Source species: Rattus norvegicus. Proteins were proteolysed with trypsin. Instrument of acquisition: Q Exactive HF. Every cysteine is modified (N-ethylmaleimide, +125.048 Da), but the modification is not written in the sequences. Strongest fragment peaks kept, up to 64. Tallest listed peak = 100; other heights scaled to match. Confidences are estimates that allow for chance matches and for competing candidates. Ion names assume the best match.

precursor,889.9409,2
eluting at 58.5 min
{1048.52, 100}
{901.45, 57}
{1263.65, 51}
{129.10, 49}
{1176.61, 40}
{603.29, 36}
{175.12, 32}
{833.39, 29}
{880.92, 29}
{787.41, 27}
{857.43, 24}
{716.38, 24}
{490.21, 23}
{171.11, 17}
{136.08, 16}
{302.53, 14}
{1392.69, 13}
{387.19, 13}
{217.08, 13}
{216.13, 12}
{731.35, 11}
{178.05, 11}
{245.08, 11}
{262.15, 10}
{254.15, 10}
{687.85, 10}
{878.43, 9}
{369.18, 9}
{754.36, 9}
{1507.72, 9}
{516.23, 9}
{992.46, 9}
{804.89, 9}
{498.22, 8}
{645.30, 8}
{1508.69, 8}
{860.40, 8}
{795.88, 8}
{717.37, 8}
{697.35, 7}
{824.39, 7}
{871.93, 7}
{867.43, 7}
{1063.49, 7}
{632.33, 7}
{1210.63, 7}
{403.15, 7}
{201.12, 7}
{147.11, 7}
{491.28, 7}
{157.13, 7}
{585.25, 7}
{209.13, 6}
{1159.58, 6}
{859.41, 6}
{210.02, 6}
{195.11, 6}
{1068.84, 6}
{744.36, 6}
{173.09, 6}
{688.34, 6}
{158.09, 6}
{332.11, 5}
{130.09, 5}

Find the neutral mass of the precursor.
Computed: 1777.867 Da. Method: (m/z − 1.00728) × 2.

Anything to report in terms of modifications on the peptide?
No modifications to list.

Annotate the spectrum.
158.09 = y1-NH3, 171.11 = b2, 175.12 = y1, 216.13 = internal-SK, 217.08 = internal-TD, 245.08 = internal-DE, 254.15 = b3-H2O, 262.15 = y2, 332.11 = internal-DES, 369.18 = b4-H2O, 387.19 = b4, 403.15 = internal-GTDE, 490.21 = y3, 498.22 = b5-H2O, 516.23 = b5, 585.25 = b6-H2O, 603.29 = y4, 632.33 = y10^2, 687.85 = y11-H2O^2, 688.34 = y11-NH3^2, 716.38 = y5, 731.35 = b7, 754.36 = y12^2, 787.41 = y6, 795.88 = y13-H2O^2, 804.89 = y13^2, 824.39 = y14-H2O^2, 833.39 = y14^2, 860.40 = b8-H2O, 878.43 = b8, 901.45 = y7, 992.46 = b9, 1048.52 = y8, 1063.49 = b10, 1263.65 = y10, 1392.69 = y11, 1507.72 = y12

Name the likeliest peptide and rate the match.
LGTDESKFNAILCSR
P(correct): 0.99